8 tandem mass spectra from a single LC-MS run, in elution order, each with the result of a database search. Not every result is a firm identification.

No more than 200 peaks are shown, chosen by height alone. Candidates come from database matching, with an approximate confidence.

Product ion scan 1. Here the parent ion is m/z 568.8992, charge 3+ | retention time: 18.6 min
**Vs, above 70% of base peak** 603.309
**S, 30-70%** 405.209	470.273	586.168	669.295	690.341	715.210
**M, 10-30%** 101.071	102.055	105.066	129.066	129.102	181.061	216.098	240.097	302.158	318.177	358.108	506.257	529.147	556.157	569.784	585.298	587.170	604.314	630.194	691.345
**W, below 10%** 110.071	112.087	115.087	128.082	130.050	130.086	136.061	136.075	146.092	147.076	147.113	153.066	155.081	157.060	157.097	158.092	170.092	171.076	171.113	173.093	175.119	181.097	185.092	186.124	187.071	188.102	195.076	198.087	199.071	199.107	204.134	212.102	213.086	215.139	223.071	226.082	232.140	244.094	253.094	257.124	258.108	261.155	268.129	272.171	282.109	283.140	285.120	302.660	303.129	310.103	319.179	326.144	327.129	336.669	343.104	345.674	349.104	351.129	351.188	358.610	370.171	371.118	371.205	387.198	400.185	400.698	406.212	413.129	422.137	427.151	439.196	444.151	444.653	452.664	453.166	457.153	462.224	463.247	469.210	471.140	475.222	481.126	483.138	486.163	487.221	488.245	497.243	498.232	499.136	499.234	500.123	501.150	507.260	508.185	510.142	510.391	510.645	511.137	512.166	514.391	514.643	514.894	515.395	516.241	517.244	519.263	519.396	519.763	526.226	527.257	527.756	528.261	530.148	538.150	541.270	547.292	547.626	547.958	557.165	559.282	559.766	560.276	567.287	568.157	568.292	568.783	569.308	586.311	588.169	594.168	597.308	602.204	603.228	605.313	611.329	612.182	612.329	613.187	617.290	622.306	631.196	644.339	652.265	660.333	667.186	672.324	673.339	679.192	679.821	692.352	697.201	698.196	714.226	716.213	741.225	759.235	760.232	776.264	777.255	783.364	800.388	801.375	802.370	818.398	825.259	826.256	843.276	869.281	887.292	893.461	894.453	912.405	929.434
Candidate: SQSSDTEQQSPTSGGGK, carrying an aluminium ion in place of three protons (+23.958 Da) at an undetermined site
Posterior probability: 90%
Peak assignments: Imm-Q = 101.071; Imm-E = 102.055; y1-H2O = 129.102; y1-NH3 = 130.086; y1 = 147.113; internal SP-CO = 157.097; internal PT-CO = 171.113; internal PT-H2O = 181.097; internal SP = 185.092; y2-H2O = 186.124; a2 = 188.102; b2-H2O = 198.087; b2-NH3 = 199.071; internal PT = 199.107; y2 = 204.134; b2 = 216.098; internal EQ-H2O = 240.097; internal QQ = 257.124; internal EQ = 258.108; y3 = 261.155; b3-H2O = 285.120; y7 2+ = 302.158; y7 2+ 13C = 302.660; b3 = 303.129; y4 = 318.177; y4 13C = 319.179; y8-H2O 2+ = 336.669; y8 2+ = 345.674; y5-H2O = 387.198; internal PTSGG = 400.185; y9-H2O 2+ = 400.698; y5 = 405.209; y5 13C = 406.212; y6-H2O = 488.245; a5 = 501.150; y6 = 506.257; y6 13C = 507.260; b5-H2O = 511.137; b5 = 529.147; b5 13C = 530.148; y7-H2O = 585.298; y7 = 603.309; y7 13C = 604.314; y7 13C2 = 605.313; b6-H2O = 612.182; b6-H2O 13C = 613.187; b6 = 630.194; b6 13C = 631.196; y8-H2O = 672.324; y8 = 690.341; y8 13C = 691.345; y8 13C2 = 692.352; b7-H2O = 741.225; b7 = 759.235; b7 13C = 760.232; y9-H2O = 800.388; y9-NH3 = 801.375; y9 = 818.398; b8-H2O = 869.281; b8 = 887.292; y10-NH3 = 929.434

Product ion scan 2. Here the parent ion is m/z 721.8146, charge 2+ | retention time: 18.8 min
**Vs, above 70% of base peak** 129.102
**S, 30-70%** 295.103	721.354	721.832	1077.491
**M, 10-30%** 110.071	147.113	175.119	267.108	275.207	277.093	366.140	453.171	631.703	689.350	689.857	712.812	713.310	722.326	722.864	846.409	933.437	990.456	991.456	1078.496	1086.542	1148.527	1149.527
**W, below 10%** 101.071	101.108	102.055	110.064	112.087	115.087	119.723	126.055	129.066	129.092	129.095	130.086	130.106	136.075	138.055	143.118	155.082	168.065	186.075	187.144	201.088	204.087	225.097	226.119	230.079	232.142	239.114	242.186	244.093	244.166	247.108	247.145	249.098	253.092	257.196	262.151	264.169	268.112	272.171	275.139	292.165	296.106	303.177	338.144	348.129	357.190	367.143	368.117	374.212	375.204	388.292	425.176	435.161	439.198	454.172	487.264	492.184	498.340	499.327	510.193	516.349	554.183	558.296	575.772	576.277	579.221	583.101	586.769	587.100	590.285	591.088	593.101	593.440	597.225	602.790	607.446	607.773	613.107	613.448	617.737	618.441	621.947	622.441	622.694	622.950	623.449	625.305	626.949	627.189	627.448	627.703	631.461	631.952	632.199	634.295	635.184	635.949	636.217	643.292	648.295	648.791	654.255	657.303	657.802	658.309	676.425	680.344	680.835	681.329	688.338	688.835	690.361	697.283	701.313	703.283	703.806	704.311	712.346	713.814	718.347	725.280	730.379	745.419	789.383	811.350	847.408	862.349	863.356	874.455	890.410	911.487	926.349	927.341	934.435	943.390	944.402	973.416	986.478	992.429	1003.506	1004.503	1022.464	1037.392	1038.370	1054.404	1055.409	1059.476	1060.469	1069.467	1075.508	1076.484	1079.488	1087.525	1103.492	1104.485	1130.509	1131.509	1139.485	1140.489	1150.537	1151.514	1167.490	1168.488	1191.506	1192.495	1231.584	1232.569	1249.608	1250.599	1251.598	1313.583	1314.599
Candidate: (fo)-EHASGSGAQSEAAGR
Posterior probability: 85%
Modified residues: formylation on the N-terminus; Bond coverage: 13 of 14
Peak assignments: Imm-Q = 101.071; Imm-E = 102.055; Imm-H = 110.071; Imm-R-NH3 = 112.087; internal GA = 129.066; y1 = 175.119; internal EA = 201.088; y2 = 232.142; a2 = 267.108; a2 13C = 268.112; b2-H2O = 277.093; b2 = 295.103; b2 13C = 296.106; y3 = 303.177; a3 = 338.144; b3-H2O = 348.129; y4-NH3 = 357.190; b3 = 366.140; b3 13C = 367.143; y4 = 374.212; a4 = 425.176; b4-H2O = 435.161; b4 = 453.171; b4 13C = 454.172; b5-H2O = 492.184; b5 = 510.193; y6 = 590.285; b6 = 597.225; y14-H2O 2+ = 634.295; y14 2+ = 643.292; y7-NH3 = 701.313; precursor-H2O 2+ = 712.812; precursor-H2O 2+ 13C = 713.310; precursor-H2O 2+ 13C2 = 713.814; y7 = 718.347; b8 = 725.280; y8 = 789.383; y9 = 846.409; y9 13C = 847.408; y10 = 933.437; y10 13C = 934.435; y11 = 990.456; y11 13C = 991.456; y12-H2O = 1059.476; y12-H2O 13C = 1060.469; y12 = 1077.491; y12 13C = 1078.496; y13-H2O = 1130.509; y13-H2O 13C = 1131.509; y13 = 1148.527; y13 13C = 1149.527; y13 13C2 = 1150.537

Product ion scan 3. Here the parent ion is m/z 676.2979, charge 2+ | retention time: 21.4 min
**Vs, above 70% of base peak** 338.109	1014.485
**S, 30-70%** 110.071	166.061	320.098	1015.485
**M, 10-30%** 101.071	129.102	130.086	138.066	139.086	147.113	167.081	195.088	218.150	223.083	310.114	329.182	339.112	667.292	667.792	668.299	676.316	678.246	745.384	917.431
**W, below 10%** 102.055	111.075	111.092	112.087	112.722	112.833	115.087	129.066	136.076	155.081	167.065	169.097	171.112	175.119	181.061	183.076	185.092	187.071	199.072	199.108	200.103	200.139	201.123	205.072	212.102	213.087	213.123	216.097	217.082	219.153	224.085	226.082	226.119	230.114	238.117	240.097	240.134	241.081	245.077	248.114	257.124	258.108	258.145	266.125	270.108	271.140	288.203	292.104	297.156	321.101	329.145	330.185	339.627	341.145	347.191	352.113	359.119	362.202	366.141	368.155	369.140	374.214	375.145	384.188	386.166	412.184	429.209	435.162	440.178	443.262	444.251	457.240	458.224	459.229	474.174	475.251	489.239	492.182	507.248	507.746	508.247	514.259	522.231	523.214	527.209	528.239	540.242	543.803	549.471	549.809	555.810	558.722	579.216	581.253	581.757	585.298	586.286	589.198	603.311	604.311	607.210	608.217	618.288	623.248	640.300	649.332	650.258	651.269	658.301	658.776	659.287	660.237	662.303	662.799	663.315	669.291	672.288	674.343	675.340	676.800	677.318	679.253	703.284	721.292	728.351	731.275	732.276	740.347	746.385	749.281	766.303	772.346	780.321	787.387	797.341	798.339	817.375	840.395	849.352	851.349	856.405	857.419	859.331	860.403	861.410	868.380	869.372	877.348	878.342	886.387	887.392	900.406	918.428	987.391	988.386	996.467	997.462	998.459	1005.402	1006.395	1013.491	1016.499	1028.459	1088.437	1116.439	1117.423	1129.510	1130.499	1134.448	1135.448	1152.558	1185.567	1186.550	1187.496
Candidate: (fo)-HGDPGDAAQQEAK
Posterior probability: 90%
Modified residues: formylation on the N-terminus; Bond coverage: 12 of 12
Peak assignments: Imm-Q = 101.071; Imm-E = 102.055; Imm-H = 110.071; Imm-H 13C = 111.075; y1-H2O = 129.102; y1-NH3 = 130.086; a1 = 138.066; y1 = 147.113; internal PG = 155.081; b1 = 166.061; b1 13C = 167.065; internal DP-CO = 185.092; internal DA = 187.071; a2 = 195.088; internal AQ = 200.103; y2-H2O = 200.139; y2-NH3 = 201.123; b2-H2O = 205.072; internal DP = 213.087; y2 = 218.150; y2 13C = 219.153; b2 = 223.083; b2 13C = 224.085; internal QE-CO = 230.114; internal QE-H2O = 240.097; internal QQ = 257.124; internal QE = 258.108; internal GDP = 270.108; internal AAQ = 271.140; a3 = 310.114; b3-H2O = 320.098; b3-H2O 13C = 321.101; internal QEA = 329.145; y3-H2O = 329.182; y3-H2O 13C = 330.185; b3 = 338.109; b3 13C = 339.112; b7 2+ = 339.627; internal PGDA = 341.145; y3 = 347.191; b8-H2O 2+ = 366.141; internal QQE-H2O = 368.155; b8 2+ = 375.145; internal QQE = 386.166; internal PGDAA = 412.184; b4 = 435.162; y4-H2O = 457.240; y4-NH3 = 458.224; y4-NH3 13C = 459.229; b5-H2O = 474.174; y4 = 475.251; b5 = 492.182; y10 2+ = 507.746; y10 2+ 13C = 508.247; internal PGDAAQ = 540.242; b11-H2O 2+ = 558.722; a6 = 579.216; y5-H2O = 585.298; y5-NH3 = 586.286; b6-H2O = 589.198; y5 = 603.311; y5 13C = 604.311; b6 = 607.210; b6 13C = 608.217; b7-H2O = 660.237; precursor-H2O 2+ = 667.292; precursor-H2O 2+ 13C = 667.792; precursor-H2O 2+ 13C2 = 668.299; y6 = 674.343; b7 = 678.246; b7 13C = 679.253; a8 = 721.292; y7-NH3 = 728.351; b8-H2O = 731.275; b8-H2O 13C = 732.276; y7 = 745.384; y7 13C = 746.385; b8 = 749.281; a9 = 849.352; b9-H2O = 859.331; y8 = 860.403; y8 13C = 861.410; b9 = 877.348; y9-NH3 = 900.406; y9 = 917.431; y9 13C = 918.428; b10-H2O = 987.391; b10-H2O 13C = 988.386; y10-H2O = 996.467; y10-NH3 = 997.462; y10-NH3 13C = 998.459; b10 = 1005.402; y10 = 1014.485; y10 13C = 1015.485; b11-H2O = 1116.439; b11-NH3 = 1117.423; y11 = 1129.510; b11 = 1134.448; b11 13C = 1135.448

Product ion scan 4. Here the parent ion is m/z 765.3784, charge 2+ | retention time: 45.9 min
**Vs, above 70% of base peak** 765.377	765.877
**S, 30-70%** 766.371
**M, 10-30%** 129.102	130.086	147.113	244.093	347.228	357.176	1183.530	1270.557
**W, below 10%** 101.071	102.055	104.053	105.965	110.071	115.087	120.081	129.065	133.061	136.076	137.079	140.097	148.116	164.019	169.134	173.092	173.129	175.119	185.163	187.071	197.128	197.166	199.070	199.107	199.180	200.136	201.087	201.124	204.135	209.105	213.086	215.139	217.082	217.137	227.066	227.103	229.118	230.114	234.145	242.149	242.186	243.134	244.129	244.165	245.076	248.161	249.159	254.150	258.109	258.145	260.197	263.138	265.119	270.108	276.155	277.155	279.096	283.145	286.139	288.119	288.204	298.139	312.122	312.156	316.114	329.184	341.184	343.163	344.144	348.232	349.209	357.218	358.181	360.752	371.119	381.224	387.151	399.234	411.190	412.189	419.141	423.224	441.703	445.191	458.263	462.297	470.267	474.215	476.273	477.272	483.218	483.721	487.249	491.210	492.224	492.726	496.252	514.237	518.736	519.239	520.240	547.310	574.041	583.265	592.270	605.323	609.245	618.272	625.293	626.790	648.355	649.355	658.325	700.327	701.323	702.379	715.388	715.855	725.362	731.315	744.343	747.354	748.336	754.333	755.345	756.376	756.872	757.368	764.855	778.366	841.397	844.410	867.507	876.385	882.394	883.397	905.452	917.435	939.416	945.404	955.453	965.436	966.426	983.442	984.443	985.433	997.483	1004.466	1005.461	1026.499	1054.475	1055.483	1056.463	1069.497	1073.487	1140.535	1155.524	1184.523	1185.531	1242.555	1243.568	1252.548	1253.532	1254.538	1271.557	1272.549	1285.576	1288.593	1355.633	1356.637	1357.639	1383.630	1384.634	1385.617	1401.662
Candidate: ELRD(-h2o)EEQTAESIK
Posterior probability: 70%
Competing matches: ELRDE(-h2o)EQTAESIK, 15%
Peak assignments, assuming the first: Imm-Q = 101.071; a1 = 102.055; y1-H2O = 129.102; y1-NH3 = 130.086; y1 = 147.113; y1 13C = 148.116; internal TA = 173.092; internal SI-CO = 173.129; internal D(-h2o)E-CO = 199.070; internal AE = 201.087; internal SI = 201.124; a2 = 215.139; internal ES = 217.082; internal D(-h2o)E = 227.066; internal QT = 230.114; y2-H2O = 242.186; b2 = 243.134; internal EQ = 258.109; y2 = 260.197; internal AES-H2O = 270.108; internal AES = 288.119; y3 = 347.228; y3 13C = 348.232; b3-H2O = 381.224; internal EEQ = 387.151; b3 = 399.234; b7 2+ = 441.703; y4-H2O = 458.263; y4 = 476.273; y4 13C = 477.272; b8-H2O 2+ = 483.218; b8-H2O 2+ 13C = 483.721; b8 2+ = 492.224; b8 2+ 13C = 492.726; b4 = 496.252; b9-H2O 2+ = 518.736; b9-H2O 2+ 13C = 519.239; y5 = 547.310; b10-H2O 2+ = 583.265; b10 2+ = 592.270; b5 = 625.293; y6 = 648.355; y6 13C = 649.355; b6 = 754.333; precursor-H2O 2+ = 756.376; precursor-H2O 2+ 13C = 756.872; precursor-H2O 2+ 13C2 = 757.368; precursor 2+ = 765.377; precursor 2+ 13C = 765.877; b7 = 882.394; b7 13C = 883.397; y8 = 905.452; a8 = 955.453; b8-H2O = 965.436; b8 = 983.442; b8 13C = 984.443; b9 = 1054.475; b9 13C = 1055.483; a10 = 1155.524; b10 = 1183.530; b10 13C = 1184.523; b10 13C2 = 1185.531; a11 = 1242.555; a11 13C = 1243.568; b11-H2O = 1252.548; b11-NH3 = 1253.532; b11-NH3 13C = 1254.538; b11 = 1270.557; b11 13C = 1271.557; a12 = 1355.633; a12 13C = 1356.637; a12 13C2 = 1357.639; b12 = 1383.630; b12 13C = 1384.634

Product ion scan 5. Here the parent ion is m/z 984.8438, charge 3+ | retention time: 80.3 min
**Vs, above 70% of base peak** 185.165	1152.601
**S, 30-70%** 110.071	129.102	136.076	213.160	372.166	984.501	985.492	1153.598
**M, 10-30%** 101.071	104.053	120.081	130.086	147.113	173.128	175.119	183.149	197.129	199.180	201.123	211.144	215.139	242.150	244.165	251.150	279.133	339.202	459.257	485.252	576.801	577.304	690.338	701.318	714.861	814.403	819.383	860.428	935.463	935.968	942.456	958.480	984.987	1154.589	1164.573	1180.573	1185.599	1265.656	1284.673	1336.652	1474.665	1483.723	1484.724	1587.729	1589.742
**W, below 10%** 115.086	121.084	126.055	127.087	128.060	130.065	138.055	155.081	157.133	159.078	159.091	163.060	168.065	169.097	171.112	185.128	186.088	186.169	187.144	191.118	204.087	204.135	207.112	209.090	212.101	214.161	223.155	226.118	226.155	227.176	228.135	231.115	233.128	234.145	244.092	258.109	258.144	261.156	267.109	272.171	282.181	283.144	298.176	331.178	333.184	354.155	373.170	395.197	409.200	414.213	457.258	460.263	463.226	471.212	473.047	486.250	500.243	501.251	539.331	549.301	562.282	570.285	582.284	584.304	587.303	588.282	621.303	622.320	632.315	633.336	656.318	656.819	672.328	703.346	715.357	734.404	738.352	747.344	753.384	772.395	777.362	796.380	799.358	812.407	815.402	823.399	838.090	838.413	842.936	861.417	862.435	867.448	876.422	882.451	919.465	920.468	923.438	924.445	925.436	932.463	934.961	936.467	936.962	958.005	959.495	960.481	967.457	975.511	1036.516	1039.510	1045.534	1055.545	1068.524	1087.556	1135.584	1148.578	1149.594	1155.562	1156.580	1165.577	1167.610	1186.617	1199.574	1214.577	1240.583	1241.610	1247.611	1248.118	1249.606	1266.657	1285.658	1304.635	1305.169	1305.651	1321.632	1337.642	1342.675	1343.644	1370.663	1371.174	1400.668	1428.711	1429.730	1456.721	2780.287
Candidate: LVMGGPQQLYHLDAYIPLQINSHESK via the M+1 peak
Posterior probability: 50%
Competing matches: LVMGGPQQ(deam)LYHLDAYIPLQINSHESK, 20%; LVMGGPQ(deam)QLYHLDAYIPLQINSHESK, 20%
Peak assignments, assuming the first: Imm-Q = 101.071; Imm-M = 104.053; Imm-H = 110.071; y1-H2O = 129.102; y1-NH3 = 130.086; Imm-Y = 136.076; y1 = 147.113; a2 = 185.165; a2 13C = 186.169; internal GGP = 212.101; b2 = 213.160; b2 13C = 214.161; y2 = 234.145; internal PLQ = 339.202; internal LYH = 414.213; y8-NH3 2+ = 463.226; y4 = 500.243; y4 13C = 501.251; y10 2+ = 576.801; y10 2+ 13C = 577.304; y6 = 701.318; b14-H2O 2+ = 753.384; y7 = 814.403; y7 13C = 815.402; y8-NH3 = 925.436; y8 = 942.456; precursor 3+ = 984.501; y9 = 1055.545; b10 = 1087.556; y10-NH3 = 1135.584; y10 = 1152.601; y10 13C = 1153.598

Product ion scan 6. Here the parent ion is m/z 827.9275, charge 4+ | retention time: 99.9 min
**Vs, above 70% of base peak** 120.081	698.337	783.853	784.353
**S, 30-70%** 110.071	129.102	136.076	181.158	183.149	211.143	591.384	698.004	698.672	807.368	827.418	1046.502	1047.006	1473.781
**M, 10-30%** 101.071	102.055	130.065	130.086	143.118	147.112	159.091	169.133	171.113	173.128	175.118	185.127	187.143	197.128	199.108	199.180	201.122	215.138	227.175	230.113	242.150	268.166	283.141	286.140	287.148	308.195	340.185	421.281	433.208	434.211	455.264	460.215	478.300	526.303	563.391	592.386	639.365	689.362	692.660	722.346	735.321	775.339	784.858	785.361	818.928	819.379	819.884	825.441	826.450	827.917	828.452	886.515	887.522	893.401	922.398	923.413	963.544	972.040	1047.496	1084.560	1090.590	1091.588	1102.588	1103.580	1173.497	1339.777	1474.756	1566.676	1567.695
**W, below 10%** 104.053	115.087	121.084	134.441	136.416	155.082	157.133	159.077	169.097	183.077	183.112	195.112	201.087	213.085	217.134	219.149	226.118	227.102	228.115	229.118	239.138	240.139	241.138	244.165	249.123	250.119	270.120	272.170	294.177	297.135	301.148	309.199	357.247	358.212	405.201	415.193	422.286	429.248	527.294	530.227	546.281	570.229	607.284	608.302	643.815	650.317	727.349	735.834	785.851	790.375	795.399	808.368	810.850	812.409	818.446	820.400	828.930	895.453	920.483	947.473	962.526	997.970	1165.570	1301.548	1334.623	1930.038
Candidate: TGATFFPPLLGIPPLFAPPAQNHDSSSFHSR via the M+2 peak
Posterior probability: 90%
Modified residues: none; Bond coverage: 16 of 30
Peak assignments: Imm-Q = 101.071; Imm-H = 110.071; Imm-F = 120.081; Imm-F 13C = 121.084; b2 = 159.077; y1 = 175.118; b3 = 230.113; internal GIP = 268.166; internal PPL = 308.195; internal PPL 13C = 309.199; internal PLF = 358.212; internal PPLL = 421.281; internal PLFA = 429.248; internal FPPL = 455.264; b5-H2O = 460.215; internal PPLLG = 478.300; internal PPLFA = 526.303; y9 2+ = 530.227; y4 = 546.281; internal PPLLGI = 591.384; internal PPLLGI 13C = 592.386; b6-H2O = 607.284; y19 3+ = 698.004; y19 3+ 13C = 698.337; y19 3+ 13C2 = 698.672; b7 = 722.346; y13 2+ = 735.321; y14-NH3 2+ = 775.339; y14 2+ = 783.853; y14 2+ 13C = 784.353; y14 2+ 13C2 = 784.858; y14 2+ 13C3 = 785.361; y7 = 807.368; y7 13C = 808.368; y15-NH3 2+ = 810.850; y15 2+ = 819.379; y15 2+ 13C = 819.884; precursor 4+ = 827.418; y8 = 922.398; y18 2+ = 997.970; y19 2+ = 1046.502; y19 2+ 13C = 1047.006; b11-H2O = 1084.560; b11 = 1102.588; y10 = 1173.497; y11 = 1301.548; y14 = 1566.676

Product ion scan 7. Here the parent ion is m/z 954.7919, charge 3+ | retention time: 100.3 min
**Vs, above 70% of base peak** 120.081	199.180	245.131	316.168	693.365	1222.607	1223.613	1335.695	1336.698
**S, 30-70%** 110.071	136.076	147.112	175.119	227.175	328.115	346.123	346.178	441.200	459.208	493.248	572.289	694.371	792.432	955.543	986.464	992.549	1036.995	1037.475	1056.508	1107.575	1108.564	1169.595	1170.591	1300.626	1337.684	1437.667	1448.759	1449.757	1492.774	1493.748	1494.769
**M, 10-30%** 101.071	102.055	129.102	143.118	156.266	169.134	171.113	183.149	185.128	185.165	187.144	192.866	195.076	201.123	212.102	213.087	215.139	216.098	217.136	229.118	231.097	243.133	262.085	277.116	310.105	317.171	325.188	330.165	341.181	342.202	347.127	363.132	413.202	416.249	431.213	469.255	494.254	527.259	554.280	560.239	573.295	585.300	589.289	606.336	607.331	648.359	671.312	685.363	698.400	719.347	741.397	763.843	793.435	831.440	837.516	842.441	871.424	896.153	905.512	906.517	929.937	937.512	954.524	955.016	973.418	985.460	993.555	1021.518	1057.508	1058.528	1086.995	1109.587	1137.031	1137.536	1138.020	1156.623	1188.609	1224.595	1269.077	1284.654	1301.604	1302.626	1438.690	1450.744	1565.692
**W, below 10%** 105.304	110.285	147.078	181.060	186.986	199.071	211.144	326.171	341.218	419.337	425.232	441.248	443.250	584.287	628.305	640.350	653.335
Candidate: LLTNM(ox)TVTN(deam)EYQHMLANSISDFFR
Posterior probability: 40%
Competing matches: LLTNM(ox)TVTNEYQHMLANSISDFFR via the M+1 peak, 35%; LLTNM(ox)TVTNEYQ(deam)HMLANSISDFFR, 15%
Peak assignments, assuming the first: Imm-Q = 101.071; Imm-E = 102.055; Imm-H = 110.071; Imm-F = 120.081; Imm-Y = 136.076; y1 = 175.119; a2 = 199.180; b2 = 227.175; internal MLA = 316.168; internal MLA 13C = 317.171; internal TN(deam)E-H2O = 328.115; internal TN(deam)E = 346.123; internal TN(deam)E 13C = 347.127; internal TNM(ox) = 363.132; b4-NH3 = 425.232; y3 = 469.255; y8 2+ = 493.248; y4 = 584.287; y10 2+ = 585.300; b5 = 589.289; y5 = 671.312; y12 2+ = 719.347; y7 = 871.424; y8 = 985.460; y17 2+ = 1037.475; y9 = 1056.508; y9 13C = 1057.508; y18 2+ = 1086.995; y19 2+ = 1137.536; y10 = 1169.595; y10 13C = 1170.591; y11 = 1300.626; y12 = 1437.667

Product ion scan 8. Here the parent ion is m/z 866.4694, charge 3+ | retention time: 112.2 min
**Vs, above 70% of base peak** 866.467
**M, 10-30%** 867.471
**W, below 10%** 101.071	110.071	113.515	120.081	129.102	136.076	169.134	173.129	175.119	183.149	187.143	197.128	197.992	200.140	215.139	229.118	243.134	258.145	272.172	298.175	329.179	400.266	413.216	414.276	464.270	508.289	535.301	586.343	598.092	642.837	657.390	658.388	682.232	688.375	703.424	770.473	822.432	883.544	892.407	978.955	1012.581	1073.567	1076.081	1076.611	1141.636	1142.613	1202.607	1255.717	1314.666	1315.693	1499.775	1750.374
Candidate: DTTKPISFYLSSLEELLAWKPR via the M+3 peak
Posterior probability: 90%
Modified residues: none; Bond coverage: 9 of 21
Peak assignments: Imm-F = 120.081; Imm-Y = 136.076; y1 = 175.119; y2 = 272.172; internal PIS = 298.175; y3 = 400.266; y4 = 586.343; y5 = 657.390; y5 13C = 658.388; y6 = 770.473; y7 = 883.544; y8 = 1012.581; y9 = 1141.636

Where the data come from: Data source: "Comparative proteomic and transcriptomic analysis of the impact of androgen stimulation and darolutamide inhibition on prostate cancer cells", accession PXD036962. Sample from Homo sapiens. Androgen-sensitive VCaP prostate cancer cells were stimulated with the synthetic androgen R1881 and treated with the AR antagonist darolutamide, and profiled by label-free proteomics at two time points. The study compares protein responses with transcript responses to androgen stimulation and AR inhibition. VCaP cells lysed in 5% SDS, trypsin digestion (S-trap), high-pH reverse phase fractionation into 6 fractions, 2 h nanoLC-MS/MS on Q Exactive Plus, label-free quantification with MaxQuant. Experimental condition: strain: VCaP; material: prostate cancer cell line. Digestion was done with trypsin. Recorded with HCD fragmentation (instrument: Q Exactive Plus).